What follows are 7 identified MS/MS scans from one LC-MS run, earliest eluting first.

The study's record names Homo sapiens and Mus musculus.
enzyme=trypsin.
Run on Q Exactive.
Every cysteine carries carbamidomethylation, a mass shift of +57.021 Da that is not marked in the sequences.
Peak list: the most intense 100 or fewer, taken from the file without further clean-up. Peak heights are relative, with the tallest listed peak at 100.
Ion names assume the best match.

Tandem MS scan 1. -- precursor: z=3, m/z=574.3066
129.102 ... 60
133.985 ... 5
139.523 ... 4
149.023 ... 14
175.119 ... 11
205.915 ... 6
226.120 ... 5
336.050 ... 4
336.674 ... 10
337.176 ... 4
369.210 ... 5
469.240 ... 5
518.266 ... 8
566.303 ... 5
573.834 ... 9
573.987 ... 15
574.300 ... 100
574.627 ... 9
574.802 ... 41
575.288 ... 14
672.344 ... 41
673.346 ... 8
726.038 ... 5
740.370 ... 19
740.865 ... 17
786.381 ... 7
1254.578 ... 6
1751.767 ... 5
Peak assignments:
* 175.119 = y1 +R
* 518.266 = y5
* 672.344 = y7 +PG
* 336.674 = y7++
* 786.381 = y8 +N
* 1254.578 = y12
* 740.370 = y14++ +PK
* 226.120 = int(PQ)
* 469.240 = int(PKNE)
* 337.176 = y7++ isotope
* 673.346 = y7 isotope
* 740.865 = y14++ isotope
Call: KLPKNEPQNPGANSAR 90%

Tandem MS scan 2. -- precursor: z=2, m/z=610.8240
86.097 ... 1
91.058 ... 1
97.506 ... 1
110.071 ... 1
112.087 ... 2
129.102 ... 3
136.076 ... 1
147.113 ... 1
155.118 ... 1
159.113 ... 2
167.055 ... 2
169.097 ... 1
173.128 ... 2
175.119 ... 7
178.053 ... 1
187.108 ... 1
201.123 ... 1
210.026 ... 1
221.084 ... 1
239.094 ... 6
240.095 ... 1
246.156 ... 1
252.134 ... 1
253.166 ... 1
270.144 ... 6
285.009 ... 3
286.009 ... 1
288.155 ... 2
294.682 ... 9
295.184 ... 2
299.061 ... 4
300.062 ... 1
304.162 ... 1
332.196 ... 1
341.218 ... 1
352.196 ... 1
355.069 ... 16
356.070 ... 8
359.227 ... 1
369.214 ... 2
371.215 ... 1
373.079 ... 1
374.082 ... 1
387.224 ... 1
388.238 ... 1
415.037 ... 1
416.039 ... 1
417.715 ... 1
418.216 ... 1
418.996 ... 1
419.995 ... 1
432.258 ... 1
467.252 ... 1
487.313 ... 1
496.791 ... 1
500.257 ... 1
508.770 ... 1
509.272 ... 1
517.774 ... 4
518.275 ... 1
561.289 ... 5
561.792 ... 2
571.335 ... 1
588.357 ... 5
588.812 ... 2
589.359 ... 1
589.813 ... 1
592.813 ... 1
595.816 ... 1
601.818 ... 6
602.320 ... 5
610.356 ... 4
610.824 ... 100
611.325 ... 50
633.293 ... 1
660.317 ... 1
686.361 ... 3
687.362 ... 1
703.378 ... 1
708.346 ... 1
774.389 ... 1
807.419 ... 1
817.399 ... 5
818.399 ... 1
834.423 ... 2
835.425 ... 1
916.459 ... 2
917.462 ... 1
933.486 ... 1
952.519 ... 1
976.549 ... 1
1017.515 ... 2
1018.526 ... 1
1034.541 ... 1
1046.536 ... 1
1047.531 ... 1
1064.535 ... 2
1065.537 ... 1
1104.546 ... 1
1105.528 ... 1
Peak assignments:
* 175.119 = y1 +R
* 388.238 = y3 +GR
* 487.313 = y4 +V
* 588.357 = y5 +T
* 294.682 = y5++
* 703.378 = y6 +D
* 352.196 = y6++
* 834.423 = y7 +M
* 417.715 = y7++
* 933.486 = y8 +V
* 467.252 = y8++
* 1034.541 = y9 +T
* 517.774 = y9++
* 561.289 = y10++ +S
* 187.108 = b2 +VS
* 288.155 = b3 +T
* 387.224 = b4 +V
* 633.293 = b6 +MD
* 1046.536 = b10
* 371.215 = y3-NH3
* 571.335 = y5-NH3
* 686.361 = y6-NH3
* 817.399 = y7-NH3
* 916.459 = y8-NH3
* 1017.515 = y9-NH3
* 508.770 = y9-H2O++
* 1104.546 = y10-NH3
* 169.097 = b2-H2O
* 270.144 = b3-H2O
* 369.214 = b4-H2O
* 500.257 = b5-H2O
* 159.113 = a2
* 359.227 = a4
* 601.818 = precursor-H2O++
* 610.824 = precursor++
* 173.128 = int(TV-CO)
* 201.123 = int(TV)
* 112.087 = immonium R-NH3
* 295.184 = y5++ isotope
* 418.216 = y7++ isotope
* 509.272 = y9-H2O++ isotope
* 518.275 = y9++ isotope
* 561.792 = y10++ isotope
* 589.359 = y5 isotope
* 602.320 = precursor-H2O++ isotope
* 611.325 = precursor++ isotope
* 687.362 = y6-NH3 isotope
* 818.399 = y7-NH3 isotope
* 835.425 = y7 isotope
* 917.462 = y8-NH3 isotope
* 1018.526 = y9-NH3 isotope
* 1047.531 = b10 isotope
Call: VSTVMDTVGRR 99%

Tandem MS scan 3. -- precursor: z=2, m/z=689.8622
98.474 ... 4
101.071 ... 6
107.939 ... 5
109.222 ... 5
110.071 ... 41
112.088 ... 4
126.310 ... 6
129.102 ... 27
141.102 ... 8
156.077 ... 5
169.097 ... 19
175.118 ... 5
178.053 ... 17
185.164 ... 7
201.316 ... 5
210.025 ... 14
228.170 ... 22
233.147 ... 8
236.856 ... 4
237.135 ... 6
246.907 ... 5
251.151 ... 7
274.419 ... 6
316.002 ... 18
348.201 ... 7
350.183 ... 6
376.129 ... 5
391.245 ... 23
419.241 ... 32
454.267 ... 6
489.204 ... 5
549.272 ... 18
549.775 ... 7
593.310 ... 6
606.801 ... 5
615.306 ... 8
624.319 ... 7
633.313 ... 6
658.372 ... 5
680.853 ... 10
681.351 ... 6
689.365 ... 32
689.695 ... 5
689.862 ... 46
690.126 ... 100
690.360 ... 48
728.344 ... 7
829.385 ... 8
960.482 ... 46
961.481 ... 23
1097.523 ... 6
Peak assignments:
* 233.147 = y2 +TI
* 960.482 = y8
* 1097.523 = y9 +H
* 549.272 = y9++
* 169.097 = b2 +AP
* 419.241 = b4 +LH
* 624.319 = b11++
* 489.204 = y4-H2O
* 615.306 = b11-H2O++
* 141.102 = a2
* 391.245 = a4
* 680.853 = precursor-H2O++
* 689.862 = precursor++
* 228.170 = int(KV)
* 251.151 = int(LH)
* 348.201 = int(PLH)
* 376.129 = int(CNT)
* 454.267 = int(PEKV)
* 110.071 = immonium H
* 549.775 = y9++ isotope
* 681.351 = precursor-H2O++ isotope
* 690.360 = precursor++ isotope
* 961.481 = y8 isotope
Call: APLHPEKVCNTI 90%

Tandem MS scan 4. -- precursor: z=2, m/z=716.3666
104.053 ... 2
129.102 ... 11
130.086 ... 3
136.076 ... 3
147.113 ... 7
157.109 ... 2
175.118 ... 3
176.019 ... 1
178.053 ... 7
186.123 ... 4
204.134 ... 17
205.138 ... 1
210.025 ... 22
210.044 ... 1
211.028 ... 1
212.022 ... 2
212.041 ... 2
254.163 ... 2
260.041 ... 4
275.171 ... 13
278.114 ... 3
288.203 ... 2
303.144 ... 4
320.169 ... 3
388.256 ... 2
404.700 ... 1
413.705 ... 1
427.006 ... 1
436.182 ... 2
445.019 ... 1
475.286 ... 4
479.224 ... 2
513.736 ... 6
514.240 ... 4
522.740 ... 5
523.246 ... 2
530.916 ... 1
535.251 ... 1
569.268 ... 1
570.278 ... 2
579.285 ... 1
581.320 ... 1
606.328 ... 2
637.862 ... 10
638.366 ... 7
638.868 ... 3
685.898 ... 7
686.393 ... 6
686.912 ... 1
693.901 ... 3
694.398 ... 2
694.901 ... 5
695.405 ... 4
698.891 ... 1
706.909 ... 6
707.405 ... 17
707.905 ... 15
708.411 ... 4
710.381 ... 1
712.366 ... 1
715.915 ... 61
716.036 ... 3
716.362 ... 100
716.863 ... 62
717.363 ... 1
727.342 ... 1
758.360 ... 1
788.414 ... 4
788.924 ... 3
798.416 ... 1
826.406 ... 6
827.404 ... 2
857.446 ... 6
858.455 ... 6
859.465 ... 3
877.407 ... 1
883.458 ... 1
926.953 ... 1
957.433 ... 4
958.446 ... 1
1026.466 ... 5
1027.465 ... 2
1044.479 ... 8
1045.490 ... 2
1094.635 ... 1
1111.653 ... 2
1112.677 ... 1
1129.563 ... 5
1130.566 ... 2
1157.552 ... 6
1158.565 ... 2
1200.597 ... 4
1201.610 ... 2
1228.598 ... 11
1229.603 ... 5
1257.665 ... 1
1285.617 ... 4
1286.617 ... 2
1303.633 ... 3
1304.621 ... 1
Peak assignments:
* 147.113 = y1 +K
* 204.134 = y2 +G
* 275.171 = y3 +A
* 388.256 = y4 +L
* 475.286 = y5 +S
* 606.328 = y6 +M
* 254.163 = b2 +RP
* 569.268 = b5 +GEE
* 727.342 = b7 +GT
* 826.406 = b8 +V
* 413.705 = b8++
* 957.433 = b9 +M
* 479.224 = b9++
* 1044.479 = b10 +S
* 522.740 = b10++
* 1157.552 = b11 +L
* 579.285 = b11++
* 1228.598 = b12 +A
* 1285.617 = b13 +G
* 129.102 = y1-H2O
* 130.086 = y1-NH3
* 186.123 = y2-H2O
* 404.700 = b8-H2O++
* 1026.466 = b10-H2O
* 513.736 = b10-H2O++
* 570.278 = b11-H2O++
* 1129.563 = a11
* 1200.597 = a12
* 716.362 = precursor++
* 104.053 = immonium M
* 205.138 = y2 isotope
* 514.240 = b10-H2O++ isotope
* 523.246 = b10++ isotope
* 716.863 = precursor++ isotope
* 717.363 = precursor++ 2nd isotope
* 827.404 = b8 isotope
* 1027.465 = b10-H2O isotope
* 1045.490 = b10 isotope
* 1130.566 = a11 isotope
* 1158.565 = b11 isotope
* 1201.610 = a12 isotope
* 1229.603 = b12 isotope
* 1286.617 = b13 isotope
Call: RPGEEGTVMSLAGK 99%

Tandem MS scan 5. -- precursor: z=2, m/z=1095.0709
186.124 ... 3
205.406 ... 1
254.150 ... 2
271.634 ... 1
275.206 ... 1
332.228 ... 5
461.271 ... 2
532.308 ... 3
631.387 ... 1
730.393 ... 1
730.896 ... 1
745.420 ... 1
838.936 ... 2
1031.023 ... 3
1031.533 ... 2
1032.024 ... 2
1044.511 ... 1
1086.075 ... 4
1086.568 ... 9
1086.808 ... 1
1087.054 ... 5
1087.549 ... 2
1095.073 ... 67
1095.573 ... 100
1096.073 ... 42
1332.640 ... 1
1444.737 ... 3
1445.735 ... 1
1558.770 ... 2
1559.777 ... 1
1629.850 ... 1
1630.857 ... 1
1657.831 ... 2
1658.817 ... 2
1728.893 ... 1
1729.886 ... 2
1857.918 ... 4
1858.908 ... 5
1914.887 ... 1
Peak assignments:
* 275.206 = y2 +KK
* 332.228 = y3 +G
* 461.271 = y4 +E
* 532.308 = y5 +A
* 631.387 = y6 +V
* 745.420 = y7 +N
* 730.393 = y14++
* 1044.511 = b10
* 1444.737 = b14
* 1558.770 = b15 +N
* 1657.831 = b16 +V
* 1728.893 = b17 +A
* 1857.918 = b18 +E
* 1658.817 = y16-NH3
* 254.150 = b3-H2O
* 1629.850 = a16
* 1086.075 = precursor-H2O++
* 1086.568 = precursor-NH3++
* 1095.073 = precursor++
* 186.124 = int(GK)
* 730.896 = y14++ isotope
* 1095.573 = precursor++ isotope
* 1096.073 = precursor++ 2nd isotope
* 1445.735 = b14 isotope
* 1559.777 = b15 isotope
* 1630.857 = a16 isotope
* 1729.886 = b17 isotope
* 1858.908 = b18 isotope
Call: ATVLESEGTRESAINVAEGKK 90%

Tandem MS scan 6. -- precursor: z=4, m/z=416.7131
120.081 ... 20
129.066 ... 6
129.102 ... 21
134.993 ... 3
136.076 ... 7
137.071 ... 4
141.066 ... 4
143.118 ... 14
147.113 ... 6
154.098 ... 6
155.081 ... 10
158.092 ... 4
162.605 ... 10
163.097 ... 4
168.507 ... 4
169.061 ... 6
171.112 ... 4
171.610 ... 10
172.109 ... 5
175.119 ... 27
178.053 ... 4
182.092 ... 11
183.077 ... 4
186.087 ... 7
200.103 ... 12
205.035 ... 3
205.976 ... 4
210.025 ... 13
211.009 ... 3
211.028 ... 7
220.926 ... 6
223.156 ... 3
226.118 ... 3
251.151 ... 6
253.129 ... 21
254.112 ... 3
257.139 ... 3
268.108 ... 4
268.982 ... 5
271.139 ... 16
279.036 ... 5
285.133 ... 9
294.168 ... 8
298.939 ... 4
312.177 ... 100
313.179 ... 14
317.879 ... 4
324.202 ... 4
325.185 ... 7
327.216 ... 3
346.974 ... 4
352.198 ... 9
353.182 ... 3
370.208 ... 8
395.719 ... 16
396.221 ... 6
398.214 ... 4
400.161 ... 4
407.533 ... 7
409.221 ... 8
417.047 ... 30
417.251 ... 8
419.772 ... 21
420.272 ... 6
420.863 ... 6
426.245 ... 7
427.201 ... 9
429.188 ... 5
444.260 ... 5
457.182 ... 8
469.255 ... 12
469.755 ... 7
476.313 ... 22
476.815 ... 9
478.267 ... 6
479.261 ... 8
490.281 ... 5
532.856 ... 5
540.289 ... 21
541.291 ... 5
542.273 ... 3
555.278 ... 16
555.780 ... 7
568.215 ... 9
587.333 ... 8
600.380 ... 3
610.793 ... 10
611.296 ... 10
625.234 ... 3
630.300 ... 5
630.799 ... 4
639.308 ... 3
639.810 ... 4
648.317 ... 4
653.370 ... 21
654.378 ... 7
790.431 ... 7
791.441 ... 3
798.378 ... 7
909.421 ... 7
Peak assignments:
* 175.119 = y1 +R
* 312.177 = y2 +H
* 427.201 = y3 +D
* 540.289 = y4 +L
* 653.370 = y5 +L
* 790.431 = y6 +H
* 395.719 = y6++
* 469.255 = y7++ +F
* 200.103 = b2 +QA
* 271.139 = b3 +A
* 370.208 = b4 +V
* 158.092 = y1-NH3
* 294.168 = y2-H2O
* 610.793 = y10-NH3++
* 639.308 = y11-NH3++
* 182.092 = b2-H2O
* 183.077 = b2-NH3
* 253.129 = b3-H2O
* 254.112 = b3-NH3
* 352.198 = b4-H2O
* 353.182 = b4-NH3
* 409.221 = b5-H2O
* 172.109 = a2
* 555.278 = precursor+++
* 143.118 = int(AV-CO)
* 171.112 = int(AV)
* 186.087 = int(GQ)
* 223.156 = int(HL-CO)
* 251.151 = int(HL)
* 257.139 = int(FH-CO)
* 285.133 = int(FH)
* 400.161 = int(DFH)
* 457.182 = int(GDFH)
* 479.261 = int(HLLD)
* 120.081 = immonium F
* 313.179 = y2 isotope
* 396.221 = y6++ isotope
* 469.755 = y7++ isotope
* 541.291 = y4 isotope
* 611.296 = y10-NH3++ isotope
* 639.810 = y11-NH3++ isotope
* 654.378 = y5 isotope
* 791.441 = y6 isotope
Call: QAAVGQGDFHLLDHR 99%

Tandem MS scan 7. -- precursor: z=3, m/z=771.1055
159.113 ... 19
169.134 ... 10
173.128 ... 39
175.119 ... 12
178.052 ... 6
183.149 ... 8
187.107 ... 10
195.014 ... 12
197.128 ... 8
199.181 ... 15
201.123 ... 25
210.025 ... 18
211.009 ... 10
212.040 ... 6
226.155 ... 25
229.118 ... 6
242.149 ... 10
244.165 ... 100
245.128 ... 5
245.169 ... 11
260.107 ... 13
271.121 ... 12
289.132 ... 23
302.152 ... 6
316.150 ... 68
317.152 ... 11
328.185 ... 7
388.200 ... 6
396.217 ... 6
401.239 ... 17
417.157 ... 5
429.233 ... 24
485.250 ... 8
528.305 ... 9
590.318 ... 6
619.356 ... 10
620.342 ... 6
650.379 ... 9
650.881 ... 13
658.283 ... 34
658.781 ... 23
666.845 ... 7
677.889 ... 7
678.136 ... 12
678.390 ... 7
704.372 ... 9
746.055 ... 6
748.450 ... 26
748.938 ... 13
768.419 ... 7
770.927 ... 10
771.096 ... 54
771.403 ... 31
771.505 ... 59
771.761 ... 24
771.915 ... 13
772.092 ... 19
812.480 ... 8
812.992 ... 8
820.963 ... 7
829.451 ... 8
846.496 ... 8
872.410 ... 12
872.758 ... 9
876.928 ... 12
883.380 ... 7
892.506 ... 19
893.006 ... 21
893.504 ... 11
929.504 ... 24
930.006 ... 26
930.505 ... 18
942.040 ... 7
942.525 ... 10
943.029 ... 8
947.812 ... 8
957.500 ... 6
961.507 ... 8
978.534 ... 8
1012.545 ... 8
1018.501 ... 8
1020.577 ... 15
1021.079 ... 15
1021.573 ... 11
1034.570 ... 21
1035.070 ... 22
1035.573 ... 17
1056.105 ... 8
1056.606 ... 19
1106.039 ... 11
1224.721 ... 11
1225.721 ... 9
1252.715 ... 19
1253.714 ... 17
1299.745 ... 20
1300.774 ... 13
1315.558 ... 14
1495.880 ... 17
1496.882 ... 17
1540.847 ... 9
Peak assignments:
* 244.165 = y2 +PK
* 1299.745 = y11
* 650.379 = y11++
* 1495.880 = y13 +PV
* 748.450 = y13++
* 812.480 = y14++ +K
* 892.506 = y15++ +C
* 942.040 = y16++ +V
* 1056.105 = y18++ +DI
* 201.123 = b2 +SL
* 316.150 = b3 +D
* 429.233 = b4 +I
* 528.305 = b5 +V
* 1012.545 = b9
* 929.504 = b16++
* 1034.570 = b18++ +PI
* 226.155 = y2-H2O
* 173.128 = a2
* 401.239 = a4
* 328.185 = int(DIV)
* 388.200 = int(VCK)
* 485.250 = int(VCKP)
* 245.169 = y2 isotope
* 317.152 = b3 isotope
* 650.881 = y11++ isotope
* 893.006 = y15++ isotope
* 893.504 = y15++ 2nd isotope
* 930.006 = b16++ isotope
* 930.505 = b16++ 2nd isotope
* 1035.070 = b18++ isotope
* 1035.573 = b18++ 2nd isotope
* 1056.606 = y18++ isotope
* 1496.882 = y13 isotope
Call: SLDIVCKPVPFFLRGQPIPK 90%